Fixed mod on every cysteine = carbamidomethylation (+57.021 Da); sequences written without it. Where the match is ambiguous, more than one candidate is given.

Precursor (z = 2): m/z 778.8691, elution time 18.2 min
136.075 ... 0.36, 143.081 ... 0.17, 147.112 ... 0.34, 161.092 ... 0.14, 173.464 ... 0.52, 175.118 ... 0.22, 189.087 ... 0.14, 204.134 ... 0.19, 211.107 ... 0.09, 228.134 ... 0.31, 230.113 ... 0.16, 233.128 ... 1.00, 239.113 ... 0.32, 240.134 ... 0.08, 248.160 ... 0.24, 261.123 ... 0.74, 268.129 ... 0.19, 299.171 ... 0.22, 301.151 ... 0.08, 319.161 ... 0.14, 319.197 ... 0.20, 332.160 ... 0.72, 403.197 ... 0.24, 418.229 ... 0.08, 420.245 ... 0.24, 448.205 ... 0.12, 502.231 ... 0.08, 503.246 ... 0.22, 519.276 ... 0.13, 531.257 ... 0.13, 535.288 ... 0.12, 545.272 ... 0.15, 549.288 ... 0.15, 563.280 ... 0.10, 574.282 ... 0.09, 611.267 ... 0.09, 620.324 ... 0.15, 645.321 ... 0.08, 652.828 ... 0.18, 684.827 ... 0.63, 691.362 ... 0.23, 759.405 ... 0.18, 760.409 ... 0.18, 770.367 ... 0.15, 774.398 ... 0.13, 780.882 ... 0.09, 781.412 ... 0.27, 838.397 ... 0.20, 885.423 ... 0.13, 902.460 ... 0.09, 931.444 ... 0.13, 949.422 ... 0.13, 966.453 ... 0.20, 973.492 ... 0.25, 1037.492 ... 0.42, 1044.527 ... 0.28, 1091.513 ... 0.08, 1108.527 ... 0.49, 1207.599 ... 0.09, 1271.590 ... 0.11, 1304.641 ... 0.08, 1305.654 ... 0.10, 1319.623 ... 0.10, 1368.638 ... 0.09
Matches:
  STPYAAQM[Oxidation]AAETATK - 0.99
Mods: oxidation on M8 | Calculated monoisotopic mass: 1555.7188 Da | Precursor mass error: +3.1 ppm | Explained intensity: 52% | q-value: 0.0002 | Measured neutral mass: 1555.724 Da | Stretches of unproven order: S1-T2
Peaks accounted for:
imm(Y): 136.075
y1: 147.112
a2: 161.092
b2: 189.087
y2: 248.160
b3-18: 268.129
y3: 319.197
int. PYA: 332.160
int. PYAA: 403.197
y4: 420.245
b5-18: 502.231
int. PYAAQ: 531.257
y5: 549.288
y6: 620.324
y13-64(2+): 652.828
y13(2+): 684.827
y7: 691.362
y8-64: 774.398
y8: 838.397
y9-64: 902.460
y9-17: 949.422
y9: 966.453
y10-64: 973.492
y10: 1037.492
y11-64: 1044.527
y11-17: 1091.513
y11: 1108.527
y12-64: 1207.599
y12: 1271.590
y13-64: 1304.641
y13-64 M+1: 1305.654
y13: 1368.638

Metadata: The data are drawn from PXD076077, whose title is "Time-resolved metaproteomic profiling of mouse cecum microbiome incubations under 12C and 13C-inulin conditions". Digestion of the proteins employed trypsin. The instrument in this experiment was Orbitrap Fusion; ions were fragmented by HCD.